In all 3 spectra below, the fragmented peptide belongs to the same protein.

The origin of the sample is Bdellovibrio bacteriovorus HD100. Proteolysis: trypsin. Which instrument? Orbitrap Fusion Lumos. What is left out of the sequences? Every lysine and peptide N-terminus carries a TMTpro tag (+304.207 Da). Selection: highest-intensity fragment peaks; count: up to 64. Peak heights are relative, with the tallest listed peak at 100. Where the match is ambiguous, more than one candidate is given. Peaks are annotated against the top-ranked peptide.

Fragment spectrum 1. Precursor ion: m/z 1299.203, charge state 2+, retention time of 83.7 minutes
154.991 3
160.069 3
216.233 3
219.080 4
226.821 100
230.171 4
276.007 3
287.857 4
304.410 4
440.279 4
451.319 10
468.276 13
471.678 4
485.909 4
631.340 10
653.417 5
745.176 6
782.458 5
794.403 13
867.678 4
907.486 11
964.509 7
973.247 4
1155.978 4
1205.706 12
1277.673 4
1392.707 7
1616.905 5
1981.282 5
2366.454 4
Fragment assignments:
794.403: b3
468.276: b1
1205.706: y9
907.486: b4
451.319: y1
631.340: b2
964.509: b5
1392.707: b9
653.417: y3
782.458: y4
440.279: a1
1277.673: b8
Proposed sequence: YYYIGVVDDPAGVVETTK
Posterior probability: 0.99

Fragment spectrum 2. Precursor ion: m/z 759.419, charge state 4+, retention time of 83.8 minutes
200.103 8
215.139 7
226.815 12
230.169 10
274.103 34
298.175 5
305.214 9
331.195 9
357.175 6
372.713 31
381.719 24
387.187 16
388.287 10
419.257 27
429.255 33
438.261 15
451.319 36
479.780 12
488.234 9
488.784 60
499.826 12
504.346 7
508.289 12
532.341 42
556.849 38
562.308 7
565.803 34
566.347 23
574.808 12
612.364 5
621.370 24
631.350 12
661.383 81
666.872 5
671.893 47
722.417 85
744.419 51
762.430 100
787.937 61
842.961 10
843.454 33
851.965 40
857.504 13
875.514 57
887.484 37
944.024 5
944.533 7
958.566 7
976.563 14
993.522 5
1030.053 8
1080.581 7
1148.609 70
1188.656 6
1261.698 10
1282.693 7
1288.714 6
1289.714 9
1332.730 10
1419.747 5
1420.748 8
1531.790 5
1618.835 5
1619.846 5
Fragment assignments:
762.430: b4
722.417: y7++
661.383: b3
1148.609: b8
787.937: y8++
875.514: b5
744.419: b4-H2O
671.893: y6++
532.341: b2
851.965: y9++
556.849: y4++
887.484: y10++
451.319: y1
274.103: internal TGD
843.454: y9-NH3++
419.257: b1
621.370: y5++
566.347: y2
387.187: internal LTGD
976.563: b6
857.504: b5-H2O
499.826: y3++
1261.698: b9
1332.730: b10
842.961: y9-H2O++
305.214: intact tag
1030.053: y13++
200.103: internal AQ
504.346: a2
944.533: y11++ isotope
1080.581: y14++
215.139: internal TL
357.175: internal GDLA
944.024: y11++
612.364: y5-H2O++
Proposed sequence: NIETLTGDLAQMTTENKDK
Posterior probability: 0.99

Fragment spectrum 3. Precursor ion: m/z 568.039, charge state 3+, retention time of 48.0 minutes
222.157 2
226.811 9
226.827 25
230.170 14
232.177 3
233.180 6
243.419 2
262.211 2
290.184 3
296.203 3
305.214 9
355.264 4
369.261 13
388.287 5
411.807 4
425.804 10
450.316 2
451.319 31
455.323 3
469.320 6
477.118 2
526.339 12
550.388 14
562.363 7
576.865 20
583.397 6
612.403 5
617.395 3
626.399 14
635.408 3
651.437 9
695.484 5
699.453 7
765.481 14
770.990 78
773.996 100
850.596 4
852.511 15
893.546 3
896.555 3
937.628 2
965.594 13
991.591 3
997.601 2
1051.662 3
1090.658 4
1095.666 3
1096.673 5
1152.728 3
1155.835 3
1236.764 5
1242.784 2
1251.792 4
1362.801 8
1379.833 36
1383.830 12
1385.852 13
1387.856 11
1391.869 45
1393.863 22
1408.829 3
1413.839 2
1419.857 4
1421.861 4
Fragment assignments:
451.319: y1
576.865: b5++
852.511: y5
765.481: y4
550.388: y2
626.399: b6++
965.594: y6
369.261: b1++
526.339: b4++
425.804: b2++
305.214: intact tag
651.437: y3
562.363: precursor-NH3+++
469.320: b3++
850.596: b2
1251.792: b6
1152.728: b5
617.395: b6-H2O++
937.628: b3
Proposed sequence: KLSNTVK
Posterior probability: 0.99

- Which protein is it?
  ABC-type organic solvent transporter, solute-binding periplasmic protein (Bd3120, Q6MIN3).

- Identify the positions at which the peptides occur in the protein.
  NIETLTGDLAQMTTENKDK (177-195), KLSNTVK (228-234), YYYIGVVDDPAGVVETTK (312-329).

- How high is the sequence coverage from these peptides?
  44 of 458 amino acid residues (10%).